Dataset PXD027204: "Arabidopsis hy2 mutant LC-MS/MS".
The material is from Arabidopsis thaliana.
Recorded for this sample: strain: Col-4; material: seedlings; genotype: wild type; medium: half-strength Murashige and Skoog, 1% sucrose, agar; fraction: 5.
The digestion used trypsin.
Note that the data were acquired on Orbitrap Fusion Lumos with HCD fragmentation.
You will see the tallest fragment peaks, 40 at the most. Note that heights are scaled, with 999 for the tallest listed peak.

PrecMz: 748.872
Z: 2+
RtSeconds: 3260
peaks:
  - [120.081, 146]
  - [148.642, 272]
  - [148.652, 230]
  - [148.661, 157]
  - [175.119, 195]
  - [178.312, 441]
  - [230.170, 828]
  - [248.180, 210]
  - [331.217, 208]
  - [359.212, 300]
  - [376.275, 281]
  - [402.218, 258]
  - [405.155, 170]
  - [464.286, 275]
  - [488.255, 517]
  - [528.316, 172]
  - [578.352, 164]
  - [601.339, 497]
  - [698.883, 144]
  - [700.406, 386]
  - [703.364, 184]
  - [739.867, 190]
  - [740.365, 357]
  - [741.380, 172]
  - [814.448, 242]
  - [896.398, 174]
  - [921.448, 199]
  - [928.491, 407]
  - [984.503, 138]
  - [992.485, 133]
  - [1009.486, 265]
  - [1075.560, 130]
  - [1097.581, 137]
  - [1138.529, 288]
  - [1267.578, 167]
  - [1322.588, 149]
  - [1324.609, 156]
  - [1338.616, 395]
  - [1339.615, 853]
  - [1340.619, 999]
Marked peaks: whole tag = 230.170, b2 = 488.255, b3 = 601.339, b6 = 928.491, b4 = 700.406, precursor-NH3 2+ = 740.365, b1 = 359.212, y9 = 1138.529, y8 = 1009.486, b5 = 814.448, a1 = 331.217, y1 = 175.119, precursor-H2O 2+ = 739.867, y7 = 896.398, y3-NH3 = 405.155, imm F = 120.081, b7 = 1075.560
Leading candidate: [TMT6plex]-EELVNNFC[Carbamidomethyl]SR, probability 0.99
PTMs: a TMT 6/10/11-plex tag on the N-terminus and carbamidomethylation on C8 | Molecular formula: C60[13C]4H102N17[15N]O21S | Share of listed intensity explained: 46% | Cleavages seen: 8 of 9 | Neutral mass: 1495.729 Da | Order not fixed by the main ion series: C8-S9